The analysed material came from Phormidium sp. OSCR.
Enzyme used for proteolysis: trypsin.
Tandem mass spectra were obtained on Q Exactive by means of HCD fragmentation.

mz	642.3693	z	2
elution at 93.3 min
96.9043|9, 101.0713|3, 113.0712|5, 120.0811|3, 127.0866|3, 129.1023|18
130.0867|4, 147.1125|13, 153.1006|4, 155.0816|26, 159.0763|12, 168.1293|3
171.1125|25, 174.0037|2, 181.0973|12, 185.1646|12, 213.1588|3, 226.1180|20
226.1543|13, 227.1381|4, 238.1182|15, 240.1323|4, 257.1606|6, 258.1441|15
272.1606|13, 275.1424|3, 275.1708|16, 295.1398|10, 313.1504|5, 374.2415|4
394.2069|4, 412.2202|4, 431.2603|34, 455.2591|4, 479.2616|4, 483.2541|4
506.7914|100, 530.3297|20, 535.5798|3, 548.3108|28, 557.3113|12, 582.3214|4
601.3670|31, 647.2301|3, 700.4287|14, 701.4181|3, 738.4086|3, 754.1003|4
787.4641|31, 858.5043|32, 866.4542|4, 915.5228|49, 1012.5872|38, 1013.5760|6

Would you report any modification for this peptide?
No, none.

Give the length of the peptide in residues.
A total of 14 residues.

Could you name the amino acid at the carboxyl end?
Lysine (K)

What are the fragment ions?
ion	m/z
y1	147.1125
y2	275.1708
y3	374.2415
y4	431.2603
y5	530.3297
y6	601.3670
y7	700.4287
y8	787.4641
y9	858.5043
y10	915.5228
y11	1012.5872
y11++	506.7914
y12++	557.3113
b2	171.1125
b3	272.1606
y1-H2O	129.1023
y1-NH3	130.0867
y2-H2O	257.1606
y2-NH3	258.1441
y12-H2O++	548.3108
b2-H2O	153.1006
b6-H2O	479.2616
int PG-CO	127.0866
int PG	155.0816
int GT	159.0763
int PGA	226.1180
int GTPG	313.1504
int PGASV	412.2202
int PGASVA	483.2541
Q immonium	101.0713

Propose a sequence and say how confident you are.
1. LGTPGASVAVGVQK	99%

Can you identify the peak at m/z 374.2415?
m/z 374.2415 = y3; the last 3 residues (VQK), charge 1+.

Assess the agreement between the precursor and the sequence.
theoretical_mz=642.3695; error=-0.4 ppm.

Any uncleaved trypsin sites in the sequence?
Missed sites: 0.

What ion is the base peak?
The m/z 506.7914 peak is y11++, meaning the last 11 residues (PGASVAVGVQK), charge 2+.